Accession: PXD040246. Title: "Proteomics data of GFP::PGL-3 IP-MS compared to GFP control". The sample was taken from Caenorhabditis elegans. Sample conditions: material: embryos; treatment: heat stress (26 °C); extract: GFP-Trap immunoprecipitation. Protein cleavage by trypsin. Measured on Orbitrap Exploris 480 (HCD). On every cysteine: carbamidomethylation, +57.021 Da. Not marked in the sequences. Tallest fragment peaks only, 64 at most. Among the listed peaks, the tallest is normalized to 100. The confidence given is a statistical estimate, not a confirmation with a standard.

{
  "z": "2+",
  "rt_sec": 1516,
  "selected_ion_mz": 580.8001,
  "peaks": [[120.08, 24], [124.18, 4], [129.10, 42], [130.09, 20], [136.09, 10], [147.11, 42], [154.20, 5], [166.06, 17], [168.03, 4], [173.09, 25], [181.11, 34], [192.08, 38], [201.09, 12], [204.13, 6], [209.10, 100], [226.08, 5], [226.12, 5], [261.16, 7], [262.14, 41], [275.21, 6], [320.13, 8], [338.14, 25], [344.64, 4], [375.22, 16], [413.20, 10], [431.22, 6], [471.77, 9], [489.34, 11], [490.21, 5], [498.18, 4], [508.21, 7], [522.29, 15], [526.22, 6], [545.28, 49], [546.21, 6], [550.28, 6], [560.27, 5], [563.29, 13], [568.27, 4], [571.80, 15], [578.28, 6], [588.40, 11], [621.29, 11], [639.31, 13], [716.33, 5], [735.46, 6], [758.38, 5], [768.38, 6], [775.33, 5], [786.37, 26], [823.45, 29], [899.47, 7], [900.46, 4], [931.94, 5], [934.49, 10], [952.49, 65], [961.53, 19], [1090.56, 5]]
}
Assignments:
147.11: y(1)
262.14: y(2)
375.22: y(3)
522.29: y(4)
823.45: y(7)
952.49: y(8)
545.28: y(9)²⁺
209.10: b(2)
338.14: b(3)
526.22: b(5)
639.31: b(6)
786.37: b(7)
899.47: b(8)
129.10: y(1)-H2O
130.09: y(1)-NH3
934.49: y(8)-H2O
320.13: b(3)-H2O
508.21: b(5)-H2O
621.29: b(6)-H2O
181.11: a(2)
571.80: prec-H2O²⁺
261.16: internal IF
120.08: immonium F
Call: AHESTIFIDK
How sure: firm, 99%
Competing matches: none close
Mass error: -1.5 ppm
Backbone bonds with an ion: 8 of 9
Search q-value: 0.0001
Source protein: E3 ubiquitin-protein ligase bre-1 (rfp-1, P34537)
Location: 160-169
Observed mass: 1159.586 Da